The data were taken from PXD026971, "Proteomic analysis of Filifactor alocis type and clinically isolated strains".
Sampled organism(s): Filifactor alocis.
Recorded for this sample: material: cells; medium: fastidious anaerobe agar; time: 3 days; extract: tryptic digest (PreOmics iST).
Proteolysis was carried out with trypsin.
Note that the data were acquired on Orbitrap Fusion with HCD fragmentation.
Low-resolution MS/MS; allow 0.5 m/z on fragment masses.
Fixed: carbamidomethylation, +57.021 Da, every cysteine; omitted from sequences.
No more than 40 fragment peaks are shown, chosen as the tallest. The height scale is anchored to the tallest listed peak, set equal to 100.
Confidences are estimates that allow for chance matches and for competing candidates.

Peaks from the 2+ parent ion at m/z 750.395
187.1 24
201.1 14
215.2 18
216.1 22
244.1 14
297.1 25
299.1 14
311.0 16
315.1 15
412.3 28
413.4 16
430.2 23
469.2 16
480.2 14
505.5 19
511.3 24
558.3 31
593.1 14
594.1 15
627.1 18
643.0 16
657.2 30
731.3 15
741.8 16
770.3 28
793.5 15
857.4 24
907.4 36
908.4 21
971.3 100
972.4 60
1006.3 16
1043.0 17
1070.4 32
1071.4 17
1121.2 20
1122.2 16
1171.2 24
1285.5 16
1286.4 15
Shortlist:
  LTNTVNSIVYM[Oxidation]TK [near certain]
Monoisotopic mass: 1498.7701 Da
Bond coverage: 7 of 12
Protein: histidine kinase (HMPREF0389_00697, D6GPS4)
Species: Filifactor alocis
Observed mass: 1498.775 Da
Stretches of unproven order: L1-T2, N3-T4, Y10-K13
Peaks accounted for: 971.3 = y8; 972.4 = y8 M+1; 1070.4 = y9; 558.3 = y4; 657.2 = y5; 412.3 = b4-18; 770.3 = y6; 857.4 = y7; 187.1 = a2; 511.3 = b5-18; 430.2 = b4; 215.2 = b2; 1071.4 = y9 M+1; 311.0 = b3-18; 643.0 = b6 or y11^2; 1285.5 = y11; 1286.4 = y11 M+1